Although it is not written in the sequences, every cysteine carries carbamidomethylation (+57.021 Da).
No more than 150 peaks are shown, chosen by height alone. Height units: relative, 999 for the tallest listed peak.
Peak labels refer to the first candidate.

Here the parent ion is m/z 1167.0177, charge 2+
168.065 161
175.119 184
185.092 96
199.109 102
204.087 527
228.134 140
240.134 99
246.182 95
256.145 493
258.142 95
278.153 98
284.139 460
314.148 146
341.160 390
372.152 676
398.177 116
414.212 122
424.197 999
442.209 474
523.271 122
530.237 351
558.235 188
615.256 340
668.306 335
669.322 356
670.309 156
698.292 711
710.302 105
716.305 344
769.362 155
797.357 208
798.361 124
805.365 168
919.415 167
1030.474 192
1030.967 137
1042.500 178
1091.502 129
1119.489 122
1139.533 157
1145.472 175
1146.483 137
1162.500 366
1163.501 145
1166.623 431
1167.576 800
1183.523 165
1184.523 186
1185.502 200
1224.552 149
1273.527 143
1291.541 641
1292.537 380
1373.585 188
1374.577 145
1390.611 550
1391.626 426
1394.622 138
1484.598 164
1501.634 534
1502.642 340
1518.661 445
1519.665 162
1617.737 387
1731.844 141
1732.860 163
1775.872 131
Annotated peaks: internal-VQ 228.134; y2 246.182; internal-PW-CO 256.145; internal-PW 284.139; internal-PWG 341.160; b3 372.152; internal-PWGT 442.209; a4 530.237; b4 558.235; b5 615.256; y5 668.306; b6-H2O 698.292; b6 716.305; b7-H2O 797.357; b7-H2O isotope 798.361; y6 805.365; y7 919.415; b9 1042.500; y9-NH3 1145.472; y9-NH3 isotope 1146.483; y9 1162.500; y9 isotope 1163.501; y10-H2O 1273.527; y10 1291.541; y10 isotope 1292.537; y11-NH3 1373.585; y11-NH3 isotope 1374.577; y11 1390.611; y11 isotope 1391.626; y12-NH3 1501.634; y12-NH3 isotope 1502.642; y12 1518.661; y12 isotope 1519.665; y13 1617.737
Interpretation: (-17.03)-QYPWGTVQVENENHCDFVK [secure]
Modified residues: cyclisation to pyroglutamate on the N-terminus
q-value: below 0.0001
Measured neutral mass: 2332.021 Da
Order taken from the database: Q1-P3, N11-E12, C15-F17, V18-K19

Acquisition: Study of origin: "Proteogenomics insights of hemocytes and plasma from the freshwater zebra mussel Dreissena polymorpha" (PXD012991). Sample source (organism): Dreissena polymorpha. Cleaved with trypsin. The data come from Q Exactive.